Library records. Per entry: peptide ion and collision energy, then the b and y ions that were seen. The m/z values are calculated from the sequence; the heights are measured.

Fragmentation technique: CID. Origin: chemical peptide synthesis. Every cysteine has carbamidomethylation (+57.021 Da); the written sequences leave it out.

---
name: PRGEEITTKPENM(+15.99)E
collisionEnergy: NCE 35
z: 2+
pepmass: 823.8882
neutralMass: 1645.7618
mz: [254.161, 409.139, 440.225, 555.301, 569.268, 619.822, 635.234, 668.800, 676.844, 682.352, 750.362, 763.329, 775.362, 783.400, 864.377, 884.447, 965.424, 1012.542, 1078.509, 1207.551, 1238.638, 1393.615]
y: [10, 50, 30, 10, 80, 40, 529, 10, 60, 110, 70, 80, 30, 190, 30, 50, 60, 999, 40, 10, 50, 20]
ann: ["b2+", "y3+", "b4+", "b10++", "b5+", "b11++", "y5+", "y11++", "b12++", "b6+", "b13++", "y6+", "y13++", "b7+", "y7+", "b8+", "y8+", "b9+", "y9+", "y10+", "b11+", "y12+"]

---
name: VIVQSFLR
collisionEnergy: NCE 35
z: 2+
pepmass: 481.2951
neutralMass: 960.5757
mz: [175.119, 213.160, 261.655, 288.203, 312.228, 325.685, 375.219, 431.761, 435.271, 440.287, 522.303, 527.319, 650.362, 674.387, 749.430, 787.471, 862.515]
y: [100, 480, 10, 70, 150, 20, 539, 50, 110, 120, 290, 30, 310, 30, 999, 60, 20]
ann: ["y1+", "b2+", "y4++", "y2+", "b3+", "y5++", "y6++", "y7++", "y3+", "b4+", "y4+", "b5+", "y5+", "b6+", "y6+", "b7+", "y7+"]

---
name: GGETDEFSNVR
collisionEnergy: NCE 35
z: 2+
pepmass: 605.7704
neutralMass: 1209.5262
mz: [175.119, 244.093, 274.187, 345.140, 388.230, 460.167, 475.262, 484.228, 548.749, 577.260, 589.210, 622.331, 736.278, 751.373, 823.310, 866.400, 937.353, 967.448, 1036.422]
y: [50, 80, 180, 170, 310, 210, 959, 130, 130, 270, 350, 999, 400, 579, 160, 589, 110, 480, 200]
ann: ["y1+", "b3+", "y2+", "b4+", "y3+", "b5+", "y4+", "y8++", "y9++", "y10++", "b6+", "y5+", "b7+", "y6+", "b8+", "y7+", "b9+", "y8+", "b10+"]

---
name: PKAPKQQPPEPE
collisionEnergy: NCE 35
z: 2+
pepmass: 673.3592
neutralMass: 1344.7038
mz: [226.155, 245.113, 297.192, 438.259, 471.209, 486.785, 522.340, 525.267, 551.306, 560.785, 568.261, 599.833, 624.833, 650.398, 696.320, 778.457, 824.378, 875.510, 952.473, 972.562, 1049.526, 1101.605, 1120.563]
y: [130, 340, 140, 20, 50, 10, 40, 10, 480, 100, 999, 130, 150, 90, 40, 829, 20, 80, 20, 20, 490, 789, 519]
ann: ["b2+", "y2+", "b3+", "b8++", "y4+", "b9++", "b5+", "y9++", "b10++", "y10++", "y5+", "b11++", "y11++", "b6+", "y6+", "b7+", "y7+", "b8+", "y8+", "b9+", "y9+", "b10+", "y10+"]

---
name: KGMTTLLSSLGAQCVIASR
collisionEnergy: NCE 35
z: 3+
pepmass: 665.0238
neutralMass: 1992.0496
mz: [260.133, 262.151, 316.675, 317.164, 333.188, 353.189, 373.217, 416.733, 417.219, 418.212, 446.272, 452.737, 460.250, 481.248, 516.792, 519.260, 537.790, 545.341, 580.821, 581.306, 624.822, 632.344, 644.850, 681.364, 705.371, 724.865, 737.906, 745.428, 774.400, 788.430, 830.942, 832.460, 833.430, 838.954, 866.460, 904.467, 909.976, 919.492, 932.985, 961.488, 1032.576, 1074.572, 1089.597, 1160.634, 1161.604, 1288.693]
y: [10, 270, 30, 20, 619, 90, 30, 50, 160, 60, 549, 110, 30, 140, 120, 80, 110, 410, 230, 260, 150, 360, 500, 70, 460, 240, 60, 230, 509, 140, 999, 450, 460, 50, 769, 230, 250, 160, 210, 410, 150, 30, 90, 80, 50, 30]
ann: ["b5++", "y2+", "b6++", "b3+", "y3+", "y6++", "b7++", "b8++", "y7++", "b4+", "y4+", "y8++", "b9++", "y9++", "b10++", "b5+", "y10++", "y5+", "b12++", "y11++", "y12++", "b6+", "b13++", "y13++", "y6+", "b14++", "y14++", "b7+", "b15++", "y15++", "b16++", "b8+", "y7+", "y16++", "b17++", "y8+", "b18++", "b9+", "y18++", "y9+", "b10+", "y10+", "b11+", "b12+", "y11+", "b13+"]

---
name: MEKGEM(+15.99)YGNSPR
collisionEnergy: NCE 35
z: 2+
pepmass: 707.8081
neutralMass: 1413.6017
mz: [261.090, 272.172, 359.204, 389.185, 446.207, 473.247, 530.268, 575.249, 577.767, 642.288, 693.331, 722.285, 840.367, 885.348, 942.370, 969.409, 1026.431, 1056.412, 1143.445, 1154.526]
y: [33, 50, 50, 33, 33, 33, 166, 100, 999, 100, 166, 17, 183, 67, 17, 83, 616, 33, 50, 67]
ann: ["b2+", "y2+", "y3+", "b3+", "b4+", "y4+", "y5+", "b5+", "y10++", "y11++", "y6+", "b6+", "y7+", "b7+", "b8+", "y8+", "y9+", "b9+", "b10+", "y10+"]

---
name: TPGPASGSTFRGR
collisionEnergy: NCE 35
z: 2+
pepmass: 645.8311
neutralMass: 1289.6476
mz: [232.140, 256.129, 388.242, 424.219, 434.225, 469.744, 511.251, 518.270, 535.310, 546.781, 558.775, 568.273, 595.307, 636.358, 723.390, 780.411, 867.443, 938.480, 1035.533, 1059.522, 1092.554, 1116.543]
y: [40, 20, 10, 10, 10, 50, 10, 280, 30, 999, 30, 100, 420, 340, 20, 60, 40, 10, 30, 40, 40, 40]
ann: ["y2+", "b3+", "y3+", "b5+", "y8++", "y9++", "b6+", "y10++", "y4+", "y11++", "b12++", "b7+", "y12++", "y5+", "y6+", "y7+", "y8+", "y9+", "y10+", "b11+", "y11+", "b12+"]

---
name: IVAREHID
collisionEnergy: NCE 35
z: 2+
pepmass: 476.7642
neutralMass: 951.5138
mz: [213.160, 247.129, 353.703, 370.688, 384.188, 410.245, 420.222, 440.298, 513.230, 569.341, 669.331, 706.399, 740.369, 819.484, 839.437]
y: [70, 100, 380, 60, 30, 999, 110, 20, 20, 50, 20, 579, 290, 10, 30]
ann: ["b2+", "y2+", "b6++", "y6++", "y3+", "b7++", "y7++", "b4+", "y4+", "b5+", "y5+", "b6+", "y6+", "b7+", "y7+"]